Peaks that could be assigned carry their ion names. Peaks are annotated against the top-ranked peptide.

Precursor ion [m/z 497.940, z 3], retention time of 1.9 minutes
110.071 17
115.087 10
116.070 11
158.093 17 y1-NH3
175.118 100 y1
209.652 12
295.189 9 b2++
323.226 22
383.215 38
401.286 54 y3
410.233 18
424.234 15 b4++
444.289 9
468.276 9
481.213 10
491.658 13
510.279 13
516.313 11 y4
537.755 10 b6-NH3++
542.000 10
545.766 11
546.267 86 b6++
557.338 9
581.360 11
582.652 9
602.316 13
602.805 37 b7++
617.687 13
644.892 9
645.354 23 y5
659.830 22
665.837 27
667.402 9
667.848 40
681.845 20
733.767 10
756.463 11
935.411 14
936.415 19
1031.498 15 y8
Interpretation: (tmtpro)-RQEEEDLLR
Estimated probability: 99%
Mods: a TMTpro tag on the N-terminus
Elemental formula: C56[13C]7H107N17[15N]2O22
Calculated mass: 1490.8014 Da
Share of listed intensity explained: 46%
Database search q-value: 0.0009
Protein match: Isoform 4 of Inhibitor of nuclear factor kappa-B kinase-interacting protein (IKBIP, Q70UQ0-4)
Position in protein: 218-226
Taxon: Homo sapiens
Order not fixed by the main ion series: none

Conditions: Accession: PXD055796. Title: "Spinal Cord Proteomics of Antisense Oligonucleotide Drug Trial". The sample comes from Homo sapiens. Recorded for this sample: run type: fraction series; material: spinal cord tissue; extract: high-pH reversed-phase peptide fraction; fraction: 23. The protease here was trypsin. For these measurements the instrument was Orbitrap Astral and fragmentation was done by HCD.